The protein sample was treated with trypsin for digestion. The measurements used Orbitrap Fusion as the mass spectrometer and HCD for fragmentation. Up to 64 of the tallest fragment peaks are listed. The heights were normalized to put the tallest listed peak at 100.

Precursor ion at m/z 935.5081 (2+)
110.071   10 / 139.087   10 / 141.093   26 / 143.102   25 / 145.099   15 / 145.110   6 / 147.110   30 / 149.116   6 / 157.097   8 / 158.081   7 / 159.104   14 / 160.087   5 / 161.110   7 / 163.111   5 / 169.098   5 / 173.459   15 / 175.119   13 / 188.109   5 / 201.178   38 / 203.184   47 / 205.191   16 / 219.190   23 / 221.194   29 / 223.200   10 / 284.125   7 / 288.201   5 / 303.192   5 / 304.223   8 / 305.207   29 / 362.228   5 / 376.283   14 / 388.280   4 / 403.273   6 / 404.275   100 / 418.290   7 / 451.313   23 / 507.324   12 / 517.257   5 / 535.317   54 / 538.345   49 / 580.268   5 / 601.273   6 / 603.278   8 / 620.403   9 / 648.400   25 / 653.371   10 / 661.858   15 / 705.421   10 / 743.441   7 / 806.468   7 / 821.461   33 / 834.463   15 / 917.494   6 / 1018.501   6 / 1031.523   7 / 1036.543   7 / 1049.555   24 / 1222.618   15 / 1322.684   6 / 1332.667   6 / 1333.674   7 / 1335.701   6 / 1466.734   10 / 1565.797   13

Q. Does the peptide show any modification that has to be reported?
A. Yes, this peptide has an iTRAQ 8-plex tag on the N-terminus and an iTRAQ 8-plex tag on K12.

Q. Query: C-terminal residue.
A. Residue: lysine (K).

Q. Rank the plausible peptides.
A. [iTRAQ8plex]-VMLGETNPADSK[iTRAQ8plex]
Confidence: 99%

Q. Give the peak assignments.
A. b1 at 404.275; b2 at 535.317; y2 at 538.345; y5 at 821.461; b3 at 648.400; b7 at 1049.555; y1 at 451.313; b5 at 834.463; y9 at 1222.618; a1 at 376.283; a2 at 507.324; y11 at 1466.734; y3 at 653.371; b4 at 705.421; a3 at 620.403; y7 at 1036.543; a5 at 806.468; b10 M+1 at 1333.674; b6-H2O at 917.494; b10 at 1332.667; y10 at 1335.701

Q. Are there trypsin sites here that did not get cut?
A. No site was missed.

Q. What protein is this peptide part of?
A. Nucleoside diphosphate kinase B (NME2, Q2EN76), residues 89 to 100 (other genes whose proteins hold it: 10).